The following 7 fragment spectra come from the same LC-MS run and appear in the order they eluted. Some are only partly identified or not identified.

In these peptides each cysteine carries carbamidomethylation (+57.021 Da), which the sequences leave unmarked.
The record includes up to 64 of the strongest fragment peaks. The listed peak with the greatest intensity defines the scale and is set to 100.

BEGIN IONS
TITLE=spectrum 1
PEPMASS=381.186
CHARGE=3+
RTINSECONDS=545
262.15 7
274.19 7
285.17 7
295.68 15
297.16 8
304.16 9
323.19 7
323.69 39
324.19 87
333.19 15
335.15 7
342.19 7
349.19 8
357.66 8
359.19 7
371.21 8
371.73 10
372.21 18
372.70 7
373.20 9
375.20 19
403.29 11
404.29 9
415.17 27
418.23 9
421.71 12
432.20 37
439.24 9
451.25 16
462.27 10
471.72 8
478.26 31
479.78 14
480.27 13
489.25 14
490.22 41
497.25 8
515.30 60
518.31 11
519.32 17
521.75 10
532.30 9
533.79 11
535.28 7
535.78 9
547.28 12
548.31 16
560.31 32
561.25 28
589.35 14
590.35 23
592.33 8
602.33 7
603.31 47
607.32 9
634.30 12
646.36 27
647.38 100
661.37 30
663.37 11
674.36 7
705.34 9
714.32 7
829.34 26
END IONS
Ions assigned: none
Possible identities: none found

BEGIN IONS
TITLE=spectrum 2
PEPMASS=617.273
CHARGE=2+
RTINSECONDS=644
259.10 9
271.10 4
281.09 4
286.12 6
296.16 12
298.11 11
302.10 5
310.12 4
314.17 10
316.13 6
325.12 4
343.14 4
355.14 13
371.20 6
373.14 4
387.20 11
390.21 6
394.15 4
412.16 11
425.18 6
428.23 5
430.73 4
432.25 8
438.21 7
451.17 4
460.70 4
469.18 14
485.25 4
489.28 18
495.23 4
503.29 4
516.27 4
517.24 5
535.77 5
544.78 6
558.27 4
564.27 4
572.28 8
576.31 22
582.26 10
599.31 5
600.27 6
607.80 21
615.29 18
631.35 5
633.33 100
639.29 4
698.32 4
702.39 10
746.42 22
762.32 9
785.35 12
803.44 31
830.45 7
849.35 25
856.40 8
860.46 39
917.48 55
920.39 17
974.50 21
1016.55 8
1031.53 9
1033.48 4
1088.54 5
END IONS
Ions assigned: none
Possible identities: unknown
Seems to contain ions of: EALASM(ox)GGNPDR (2+), giving b3 314.17, y3 387.20, y5 558.27, y6 615.29, y7 762.32, y8 849.35, y9 920.39

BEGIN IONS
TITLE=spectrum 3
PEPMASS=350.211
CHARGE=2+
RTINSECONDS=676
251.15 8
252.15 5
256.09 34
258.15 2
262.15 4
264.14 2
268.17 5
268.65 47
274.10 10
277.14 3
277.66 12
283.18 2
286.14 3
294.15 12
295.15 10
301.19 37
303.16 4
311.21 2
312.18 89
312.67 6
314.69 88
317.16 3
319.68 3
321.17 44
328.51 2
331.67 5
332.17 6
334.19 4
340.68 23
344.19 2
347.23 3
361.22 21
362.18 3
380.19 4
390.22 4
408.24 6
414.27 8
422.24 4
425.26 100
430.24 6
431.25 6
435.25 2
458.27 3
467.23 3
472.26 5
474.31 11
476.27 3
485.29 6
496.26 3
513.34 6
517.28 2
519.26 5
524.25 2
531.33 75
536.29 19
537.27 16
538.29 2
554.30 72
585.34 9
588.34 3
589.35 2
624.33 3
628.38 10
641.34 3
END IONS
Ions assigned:
  262.15 y2
  268.17 int(PGI)
  314.69 y6^2+
  344.19 y3-17
  361.22 y3
  474.31 y4
  531.33 y5
  628.38 y6
Possible identities:
  APGIVSR (fairly high)
Elemental formula: C30H54N10O9; From protein: ATP synthase subunit alpha (atpA, Q07405); Location: 133-139; Order not fixed by the main ion series: S6-R7

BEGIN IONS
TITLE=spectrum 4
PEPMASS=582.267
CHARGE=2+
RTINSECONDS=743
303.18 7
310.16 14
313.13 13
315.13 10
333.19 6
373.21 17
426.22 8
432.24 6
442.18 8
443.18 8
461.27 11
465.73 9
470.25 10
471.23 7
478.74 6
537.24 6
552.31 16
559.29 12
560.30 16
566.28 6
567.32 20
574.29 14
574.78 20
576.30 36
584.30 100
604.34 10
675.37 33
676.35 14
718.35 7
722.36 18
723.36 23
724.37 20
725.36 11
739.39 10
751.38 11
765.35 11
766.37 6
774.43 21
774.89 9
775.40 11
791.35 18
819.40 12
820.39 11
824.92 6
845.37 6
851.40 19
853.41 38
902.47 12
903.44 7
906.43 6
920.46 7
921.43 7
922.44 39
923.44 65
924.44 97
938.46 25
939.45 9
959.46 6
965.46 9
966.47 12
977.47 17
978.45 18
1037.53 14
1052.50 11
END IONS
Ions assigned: none
Possible identities: no reliable match

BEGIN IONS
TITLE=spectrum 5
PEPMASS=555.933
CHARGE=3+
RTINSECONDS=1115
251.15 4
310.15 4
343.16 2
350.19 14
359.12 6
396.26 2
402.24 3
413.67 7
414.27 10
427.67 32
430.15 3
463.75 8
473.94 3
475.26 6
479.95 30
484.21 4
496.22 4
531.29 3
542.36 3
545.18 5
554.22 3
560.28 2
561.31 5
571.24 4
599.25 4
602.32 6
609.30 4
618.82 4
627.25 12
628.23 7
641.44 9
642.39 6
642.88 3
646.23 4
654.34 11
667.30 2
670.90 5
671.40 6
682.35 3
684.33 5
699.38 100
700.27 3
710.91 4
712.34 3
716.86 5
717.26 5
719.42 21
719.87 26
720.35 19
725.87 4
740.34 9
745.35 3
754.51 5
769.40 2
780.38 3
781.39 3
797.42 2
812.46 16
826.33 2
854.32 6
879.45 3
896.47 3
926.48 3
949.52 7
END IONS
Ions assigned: none
Possible identities: no peptide assigned

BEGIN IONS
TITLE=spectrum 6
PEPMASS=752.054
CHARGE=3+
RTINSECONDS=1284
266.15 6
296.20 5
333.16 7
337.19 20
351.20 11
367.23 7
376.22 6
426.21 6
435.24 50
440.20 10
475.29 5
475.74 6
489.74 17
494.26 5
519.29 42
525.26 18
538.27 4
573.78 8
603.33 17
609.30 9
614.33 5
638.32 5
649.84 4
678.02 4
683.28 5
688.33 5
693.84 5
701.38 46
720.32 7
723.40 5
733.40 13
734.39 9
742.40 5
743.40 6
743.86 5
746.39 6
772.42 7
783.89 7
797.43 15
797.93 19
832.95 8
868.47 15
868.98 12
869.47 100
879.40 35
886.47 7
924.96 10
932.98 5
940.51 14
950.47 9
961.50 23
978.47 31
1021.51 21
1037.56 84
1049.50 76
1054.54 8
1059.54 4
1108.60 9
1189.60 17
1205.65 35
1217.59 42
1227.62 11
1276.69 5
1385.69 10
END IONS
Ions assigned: none
Possible identities: unassigned

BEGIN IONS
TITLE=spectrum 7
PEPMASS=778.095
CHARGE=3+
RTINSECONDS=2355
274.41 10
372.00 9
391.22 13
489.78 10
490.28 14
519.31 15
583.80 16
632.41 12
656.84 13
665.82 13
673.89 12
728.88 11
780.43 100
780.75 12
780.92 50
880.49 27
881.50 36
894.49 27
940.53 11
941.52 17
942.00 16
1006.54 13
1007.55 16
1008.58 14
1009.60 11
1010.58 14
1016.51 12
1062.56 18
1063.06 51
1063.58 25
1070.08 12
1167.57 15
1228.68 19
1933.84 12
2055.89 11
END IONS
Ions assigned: none
Possible identities: none found

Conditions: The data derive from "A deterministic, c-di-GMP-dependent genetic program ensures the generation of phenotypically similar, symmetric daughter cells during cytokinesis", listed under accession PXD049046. This sample is of Myxococcus xanthus origin. Proteolytic enzyme: trypsin. Peptides were fragmented with HCD and the spectra were recorded on Orbitrap Exploris 480.